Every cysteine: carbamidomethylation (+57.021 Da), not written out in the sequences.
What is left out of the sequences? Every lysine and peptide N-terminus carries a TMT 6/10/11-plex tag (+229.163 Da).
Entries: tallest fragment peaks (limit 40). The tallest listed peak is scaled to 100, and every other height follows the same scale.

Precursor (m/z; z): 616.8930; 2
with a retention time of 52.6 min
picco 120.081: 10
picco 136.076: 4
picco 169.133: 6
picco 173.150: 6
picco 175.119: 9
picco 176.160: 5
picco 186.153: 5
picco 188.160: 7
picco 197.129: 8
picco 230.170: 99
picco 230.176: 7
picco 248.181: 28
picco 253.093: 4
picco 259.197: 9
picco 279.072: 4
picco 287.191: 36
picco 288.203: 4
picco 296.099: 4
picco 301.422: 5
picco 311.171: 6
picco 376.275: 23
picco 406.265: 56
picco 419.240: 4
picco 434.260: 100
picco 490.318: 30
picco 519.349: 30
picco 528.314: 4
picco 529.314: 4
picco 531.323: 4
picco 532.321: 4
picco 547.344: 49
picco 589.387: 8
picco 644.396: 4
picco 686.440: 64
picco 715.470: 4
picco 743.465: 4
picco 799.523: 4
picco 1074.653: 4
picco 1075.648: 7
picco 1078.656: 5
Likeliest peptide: GFIPVNK (confidence 0.99)
Mods: only the fixed ones
Elemental formula: C53[13C]8H99N11[15N]2O13
Calculated monoisotopic mass: 1231.7694 Da
Share of listed intensity explained: 81%
Bond coverage: 6 of 6
Protein match: Apoptosis-inducing factor 3 (Aifm3, Q3TY86)
Order not fixed by the main ion series: none
Fragment ions:
b2 434.26
intact tag 230.17
y4 686.44
a2 406.27
b3 547.34
b1 287.19
a3 519.35
y2 490.32
y1 376.28
Imm-F 120.08
a1 259.20
y3 589.39
internal-PV 197.13
internal-PV-28 169.13
internal-PVN 311.17
b4 644.40
y5 799.52
b5 743.47
a5 715.47

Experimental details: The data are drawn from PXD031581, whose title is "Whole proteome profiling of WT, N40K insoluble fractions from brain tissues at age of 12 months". The sample is from Mus musculus. Sample details: run type: fraction series; material: hippocampus; time: 12 months of age; extract: RIPA-insoluble fraction (8 M urea, 2% SDS); tmt mix: wild type and N40K transgenic; fraction: 32. For digestion, trypsin was used. Instrument: Q Exactive HF (fragmentation by HCD).